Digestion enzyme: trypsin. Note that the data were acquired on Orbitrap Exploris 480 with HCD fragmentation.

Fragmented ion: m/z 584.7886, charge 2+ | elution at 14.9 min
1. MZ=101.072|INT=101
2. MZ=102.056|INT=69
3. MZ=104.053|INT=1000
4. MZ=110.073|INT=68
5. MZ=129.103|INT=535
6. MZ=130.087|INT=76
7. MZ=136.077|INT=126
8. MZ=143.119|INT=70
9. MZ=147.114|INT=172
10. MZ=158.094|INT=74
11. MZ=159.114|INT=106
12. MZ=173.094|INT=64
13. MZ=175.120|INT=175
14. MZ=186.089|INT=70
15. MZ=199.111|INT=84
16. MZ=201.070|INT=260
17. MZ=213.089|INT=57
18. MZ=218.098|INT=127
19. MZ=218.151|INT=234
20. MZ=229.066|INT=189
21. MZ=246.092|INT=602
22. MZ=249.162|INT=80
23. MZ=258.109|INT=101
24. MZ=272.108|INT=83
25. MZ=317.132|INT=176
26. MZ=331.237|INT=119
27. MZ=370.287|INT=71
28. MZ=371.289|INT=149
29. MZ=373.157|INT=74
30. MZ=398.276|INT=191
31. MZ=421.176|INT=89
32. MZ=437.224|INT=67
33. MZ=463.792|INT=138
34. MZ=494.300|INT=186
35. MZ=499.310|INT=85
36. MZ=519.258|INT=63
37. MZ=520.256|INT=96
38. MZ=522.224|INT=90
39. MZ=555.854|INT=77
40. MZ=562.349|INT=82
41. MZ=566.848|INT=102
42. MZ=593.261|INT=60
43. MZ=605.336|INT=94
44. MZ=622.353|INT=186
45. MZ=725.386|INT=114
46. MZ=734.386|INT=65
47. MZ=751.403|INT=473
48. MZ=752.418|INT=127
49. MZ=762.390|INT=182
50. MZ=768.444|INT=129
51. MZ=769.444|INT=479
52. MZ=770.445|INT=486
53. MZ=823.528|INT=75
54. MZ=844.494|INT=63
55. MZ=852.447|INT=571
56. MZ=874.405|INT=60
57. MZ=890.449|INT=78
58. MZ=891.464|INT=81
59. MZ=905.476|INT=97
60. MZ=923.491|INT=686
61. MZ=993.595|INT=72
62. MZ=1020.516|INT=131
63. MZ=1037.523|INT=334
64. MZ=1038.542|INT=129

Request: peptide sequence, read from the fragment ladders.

The neutral mass is 1167.563 Da for the 2+ precursor at m/z 584.7886.

Here is the y series, read from the C-terminus and starting from water plus a proton (19.018):
y1 147.114: +128.096 = K
y2 218.151: +71.037 = A
y3 331.237: +113.086 = L/I
y4 494.300: +163.063 = Y
y5 622.353: +128.053 = Q
y6 751.403: +129.050 = E
y7 852.447: +101.044 = T
y8 923.491: +71.044 = A
y9 1037.523: +114.032 = N
The whole peptide (MH+) lies 131.05 above the last y ion, matching M

b series, reading in from the N-terminus, initial value a proton (1.007):
b2 246.092: +245.085 = a gap that could be M + N
b3 317.132: +71.040 = A

The matched peptide is MNATEQYLAK, calculated mass 1167.559 Da. The masses do not tell L from I, so that choice is not read from the ladders.

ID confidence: 0.99
Interpreted peaks: {"imm. Q": 101.072, "imm. E": 102.056, "imm. M": 104.053, "y_1-18": 129.103, "y_1-17": 130.087, "imm. Y": 136.077, "y_1": 147.114, "int NA-28": 158.094, "int AT": 173.094, "int NA": 186.089, "a_2": 218.098, "y_2": 218.151, "b_2-17": 229.066, "b_2": 246.092, "int EQ": 258.109, "b_3": 317.132, "y_3": 331.237, "int EQY": 421.176, "y_4": 494.300, "y_9^2": 519.258, "int TEQY": 522.224, "y_5-17": 605.336, "y_5": 622.353, "y_6-17": 734.386, "y_6": 751.403, "y_7": 852.447, "y_8-18": 905.476, "y_8": 923.491, "y_9-17": 1020.516, "y_9": 1037.523}